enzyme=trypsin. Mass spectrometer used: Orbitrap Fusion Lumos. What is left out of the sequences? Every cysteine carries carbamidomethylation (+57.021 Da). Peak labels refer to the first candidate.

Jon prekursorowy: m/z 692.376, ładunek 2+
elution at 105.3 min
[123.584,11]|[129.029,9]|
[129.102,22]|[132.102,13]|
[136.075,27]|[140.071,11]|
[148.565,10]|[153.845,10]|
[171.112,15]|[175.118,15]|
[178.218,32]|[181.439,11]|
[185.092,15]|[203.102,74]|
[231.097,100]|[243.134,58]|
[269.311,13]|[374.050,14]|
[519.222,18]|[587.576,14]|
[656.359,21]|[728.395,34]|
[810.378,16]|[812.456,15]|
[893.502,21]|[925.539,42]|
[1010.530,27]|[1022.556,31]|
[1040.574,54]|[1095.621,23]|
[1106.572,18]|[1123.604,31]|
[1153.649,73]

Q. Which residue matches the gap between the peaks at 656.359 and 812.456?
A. The distance between the peaks is 156.097, which fits the residue mass of arginine (R), 156.101.

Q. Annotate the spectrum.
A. 132.102 (y1), 171.112 (internal GL), 203.102 (a2), 231.097 (b2), 243.134 (y2-H2O), 656.359 (y6), 728.395 (b6), 812.456 (y7), 925.539 (y8), 1010.530 (b9), 1022.556 (y9-H2O), 1040.574 (y9), 1106.572 (b10-NH3), 1123.604 (b10), 1153.649 (y10)

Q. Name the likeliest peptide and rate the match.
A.
  TELDLRPQGLEL | 99%

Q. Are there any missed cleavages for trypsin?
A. Count: 0.

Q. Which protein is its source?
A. Intercellular adhesion molecule 1 (ICAM1, P05362), residues 188 to 199.

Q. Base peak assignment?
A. That's b2 at m/z 231.097, in other words the first 2 residues (TE), charge 1+.